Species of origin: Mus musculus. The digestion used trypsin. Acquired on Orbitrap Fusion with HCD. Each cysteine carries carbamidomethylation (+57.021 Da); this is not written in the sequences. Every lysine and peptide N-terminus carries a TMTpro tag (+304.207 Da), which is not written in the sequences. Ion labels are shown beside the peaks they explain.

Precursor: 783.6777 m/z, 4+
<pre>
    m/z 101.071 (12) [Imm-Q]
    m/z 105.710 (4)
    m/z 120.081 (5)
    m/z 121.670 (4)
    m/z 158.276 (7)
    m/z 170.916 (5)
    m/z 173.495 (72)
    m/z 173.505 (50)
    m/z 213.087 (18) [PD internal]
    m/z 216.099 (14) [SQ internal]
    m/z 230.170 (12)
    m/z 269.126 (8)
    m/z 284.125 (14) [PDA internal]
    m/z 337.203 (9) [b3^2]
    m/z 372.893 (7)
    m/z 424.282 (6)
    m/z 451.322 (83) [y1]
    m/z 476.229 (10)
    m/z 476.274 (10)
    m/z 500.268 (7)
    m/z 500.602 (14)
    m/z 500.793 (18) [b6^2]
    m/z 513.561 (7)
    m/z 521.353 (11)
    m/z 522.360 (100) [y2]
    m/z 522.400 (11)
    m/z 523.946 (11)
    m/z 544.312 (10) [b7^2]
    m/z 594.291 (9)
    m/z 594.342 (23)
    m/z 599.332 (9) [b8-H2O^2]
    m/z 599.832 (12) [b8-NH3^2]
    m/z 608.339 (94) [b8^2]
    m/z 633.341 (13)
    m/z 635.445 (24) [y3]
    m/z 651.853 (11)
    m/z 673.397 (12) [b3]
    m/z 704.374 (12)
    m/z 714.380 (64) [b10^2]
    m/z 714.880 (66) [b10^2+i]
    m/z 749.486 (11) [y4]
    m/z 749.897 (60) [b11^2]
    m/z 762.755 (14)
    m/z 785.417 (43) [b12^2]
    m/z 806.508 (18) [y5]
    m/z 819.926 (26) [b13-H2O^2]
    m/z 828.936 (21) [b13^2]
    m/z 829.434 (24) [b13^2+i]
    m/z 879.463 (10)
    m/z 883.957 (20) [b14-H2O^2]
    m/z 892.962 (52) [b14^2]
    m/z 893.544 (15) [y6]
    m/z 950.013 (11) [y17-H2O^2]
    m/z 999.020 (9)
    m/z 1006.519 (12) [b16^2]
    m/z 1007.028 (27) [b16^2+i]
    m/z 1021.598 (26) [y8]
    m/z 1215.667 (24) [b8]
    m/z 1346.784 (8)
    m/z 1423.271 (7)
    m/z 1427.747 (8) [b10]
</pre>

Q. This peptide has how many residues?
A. It contains 25 residues.

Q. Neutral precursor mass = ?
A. Applying (m/z − 1.00728) × 4 yields 3130.682 Da.

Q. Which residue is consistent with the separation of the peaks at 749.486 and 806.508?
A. The difference is 57.022, which corresponds to glycine (G), residue mass 57.021.

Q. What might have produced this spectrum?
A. {"RPDVVESQPDAASQLNVGASGNLAK": "99%"}

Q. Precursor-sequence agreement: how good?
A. Theoretical m/z = 783.6790, thus error = -1.6 ppm.

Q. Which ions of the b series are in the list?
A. b3, b6, b7, b8, b10, b11, b12, b13, b14 and b16.

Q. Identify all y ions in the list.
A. y1, y2, y3, y4, y5, y6 and y8.

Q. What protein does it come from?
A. Methionine adenosyltransferase 2 subunit beta (Mat2b, Q99LB6), residues 98 to 122.